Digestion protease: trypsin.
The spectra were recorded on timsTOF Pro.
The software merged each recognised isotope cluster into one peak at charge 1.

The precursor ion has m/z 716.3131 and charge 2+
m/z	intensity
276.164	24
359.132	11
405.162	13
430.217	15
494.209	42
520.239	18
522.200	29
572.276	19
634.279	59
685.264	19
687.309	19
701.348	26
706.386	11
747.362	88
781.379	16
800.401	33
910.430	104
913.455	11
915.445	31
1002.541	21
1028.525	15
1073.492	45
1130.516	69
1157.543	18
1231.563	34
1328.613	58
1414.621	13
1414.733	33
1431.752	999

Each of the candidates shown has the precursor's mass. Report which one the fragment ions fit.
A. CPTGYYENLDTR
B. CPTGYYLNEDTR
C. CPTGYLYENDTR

Answer: B
Matching b and y ions: 10 for A, 12 for B and 9 for C.

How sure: very high
What each peak is: 276.164 is y2, 520.239 is y4, 634.279 is y5, 747.362 is y6, 910.430 is y7, 1073.492 is y8, 1130.516 is y9, 1231.563 is y10, 1328.613 is y11, 359.132 is b4, 522.200 is b5, 685.264 is b6, 494.209 is a5